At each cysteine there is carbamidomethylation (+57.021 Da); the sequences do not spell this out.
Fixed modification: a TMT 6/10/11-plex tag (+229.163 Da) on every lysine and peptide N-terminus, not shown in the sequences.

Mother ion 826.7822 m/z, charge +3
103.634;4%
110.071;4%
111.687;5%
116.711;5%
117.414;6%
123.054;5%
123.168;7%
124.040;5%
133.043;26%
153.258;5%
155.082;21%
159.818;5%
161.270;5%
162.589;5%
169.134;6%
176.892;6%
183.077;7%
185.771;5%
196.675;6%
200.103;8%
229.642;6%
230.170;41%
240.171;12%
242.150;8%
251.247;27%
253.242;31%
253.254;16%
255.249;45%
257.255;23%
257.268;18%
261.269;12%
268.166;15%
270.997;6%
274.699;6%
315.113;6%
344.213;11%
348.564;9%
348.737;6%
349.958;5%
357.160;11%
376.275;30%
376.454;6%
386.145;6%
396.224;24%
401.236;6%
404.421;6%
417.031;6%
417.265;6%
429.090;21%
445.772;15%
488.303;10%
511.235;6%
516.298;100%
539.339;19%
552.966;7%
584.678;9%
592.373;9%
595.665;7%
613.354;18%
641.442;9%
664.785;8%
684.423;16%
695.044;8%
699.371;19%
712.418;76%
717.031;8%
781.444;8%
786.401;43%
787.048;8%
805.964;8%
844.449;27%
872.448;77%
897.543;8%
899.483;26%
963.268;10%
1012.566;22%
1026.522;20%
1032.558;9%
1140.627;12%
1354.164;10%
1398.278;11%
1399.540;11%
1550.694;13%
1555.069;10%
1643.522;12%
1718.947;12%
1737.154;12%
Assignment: NTAPVCPGLQAQILSCYK
Estimated confidence: 99%
Alternative assignments: none found
Modifications: only the fixed ones | Precursor mass error: +2.9 ppm | Measured neutral mass: 2477.325 Da
Peaks accounted for:
516.30,b3
872.45,b6
712.42,b5
786.40,y4
230.17,cleaved tag
376.28,y1
844.45,a6
133.04,immonium C(cam)
899.48,y5
396.22,PGLQ internal
1012.57,y6
1026.52,b8
699.37,y3
539.34,y2
613.35,b4
684.42,a5
268.17,APV internal
1140.63,y7
344.21,b1
357.16,PVC internal
488.30,a3
417.27,a2
511.24,PVCPG internal
315.11,CPG internal

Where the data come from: Organism: Cyprinodon variegatus. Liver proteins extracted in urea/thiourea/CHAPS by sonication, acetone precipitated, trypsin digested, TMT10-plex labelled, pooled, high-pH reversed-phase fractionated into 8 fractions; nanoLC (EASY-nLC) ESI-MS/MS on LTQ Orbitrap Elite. Conditions of this sample: run type: fraction series; material: liver; sex: male; TMT mix: 5 ethinyl estradiol 100 ng/L pools and 5 solvent control (DMSO) pools; time: 7 days exposure. Proteins were proteolysed with trypsin. Spectra from LTQ Orbitrap Elite.